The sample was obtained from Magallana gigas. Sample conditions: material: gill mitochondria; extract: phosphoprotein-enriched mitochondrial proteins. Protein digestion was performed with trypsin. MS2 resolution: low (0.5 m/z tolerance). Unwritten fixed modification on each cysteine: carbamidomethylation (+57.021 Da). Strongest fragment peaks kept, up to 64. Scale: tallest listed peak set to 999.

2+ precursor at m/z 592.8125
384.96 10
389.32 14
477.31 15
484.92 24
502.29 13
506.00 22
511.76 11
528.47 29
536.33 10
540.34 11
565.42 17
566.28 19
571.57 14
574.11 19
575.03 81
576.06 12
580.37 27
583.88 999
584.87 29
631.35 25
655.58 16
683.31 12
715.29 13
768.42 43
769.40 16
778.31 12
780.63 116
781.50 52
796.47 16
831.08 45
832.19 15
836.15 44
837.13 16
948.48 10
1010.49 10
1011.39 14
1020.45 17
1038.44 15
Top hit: ESSLHEILEK
Match confidence: 0.99
Chemical formula: C51H85N13O19
Calculated mass: 1183.6085 Da
Explained intensity: 57%
Bonds covered: 3 of 9
Measured neutral mass: 1183.610 Da
Matched peaks:
384.96 10 unknown
389.32 14 unknown
477.31 15 unknown
484.92 24 y8^2+
502.29 13 unknown
506.00 22 unknown
511.76 11 unknown
528.47 29 y9^2+
536.33 10 unknown
540.34 11 unknown
565.42 17 unknown
566.28 19 unknown
571.57 14 unknown
574.11 19 unknown
575.03 81 unknown
576.06 12 unknown
580.37 27 unknown
583.88 999 precursor-18^2+
584.87 29 unknown
631.35 25 y5
655.58 16 unknown
683.31 12 unknown
715.29 13 unknown
768.42 43 unknown
769.40 16 unknown
778.31 12 unknown
780.63 116 unknown
781.50 52 unknown
796.47 16 unknown
831.08 45 unknown
832.19 15 unknown
836.15 44 unknown
837.13 16 unknown
948.48 10 unknown
1010.49 10 unknown
1011.39 14 unknown
1020.45 17 unknown
1038.44 15 unknown